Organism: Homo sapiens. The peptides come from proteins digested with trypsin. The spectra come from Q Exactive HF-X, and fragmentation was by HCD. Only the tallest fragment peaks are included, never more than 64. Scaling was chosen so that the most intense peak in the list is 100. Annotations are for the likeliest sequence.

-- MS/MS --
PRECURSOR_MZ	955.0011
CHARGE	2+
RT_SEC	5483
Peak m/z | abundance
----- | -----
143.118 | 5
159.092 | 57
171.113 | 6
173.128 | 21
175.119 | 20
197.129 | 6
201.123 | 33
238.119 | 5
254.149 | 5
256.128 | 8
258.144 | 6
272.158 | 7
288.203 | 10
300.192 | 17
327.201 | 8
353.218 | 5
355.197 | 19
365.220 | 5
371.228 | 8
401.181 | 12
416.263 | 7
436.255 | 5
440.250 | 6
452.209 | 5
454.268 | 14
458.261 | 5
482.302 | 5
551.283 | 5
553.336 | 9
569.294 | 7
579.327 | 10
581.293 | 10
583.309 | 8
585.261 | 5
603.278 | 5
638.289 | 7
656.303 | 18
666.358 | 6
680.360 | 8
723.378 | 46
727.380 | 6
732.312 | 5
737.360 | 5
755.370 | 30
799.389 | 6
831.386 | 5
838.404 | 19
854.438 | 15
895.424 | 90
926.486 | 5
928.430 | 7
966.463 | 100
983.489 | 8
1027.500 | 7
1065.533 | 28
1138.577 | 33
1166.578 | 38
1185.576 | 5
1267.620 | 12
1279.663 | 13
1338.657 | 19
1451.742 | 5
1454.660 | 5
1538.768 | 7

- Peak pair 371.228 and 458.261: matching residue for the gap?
  It works out to 87.033, which fits serine (S) (residue mass 87.032).

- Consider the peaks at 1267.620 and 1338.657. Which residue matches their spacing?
  The distance between the peaks is 71.037, which fits the residue mass of alanine (A), 71.037.

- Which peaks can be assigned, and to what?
  y3 +FAK (365.220); y5 +TD (581.293); y6 +V (680.360); y10 (1138.577); y11 +E (1267.620); y12 +A (1338.657); y13 +L (1451.742); y14 +S (1538.768); b2 +SL (201.123); b3 +V (300.192); b4 +A (371.228); b5 +S (458.261); b4-H2O (353.218); b5-H2O (440.250); b6-H2O (553.336); a2 (173.128); internal-ASL-H2O (254.149); internal-VAS (258.144); internal-ASL (272.158)

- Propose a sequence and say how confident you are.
  SLVASLAEPDFVVTDFAK, probability 99%

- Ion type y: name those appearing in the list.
  y3, y5, y6, y10, y11, y12, y13 and y14.

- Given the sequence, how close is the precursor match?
  Error in ppm: -0.2 (calculated m/z 955.0013).

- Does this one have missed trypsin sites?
  Count: 0.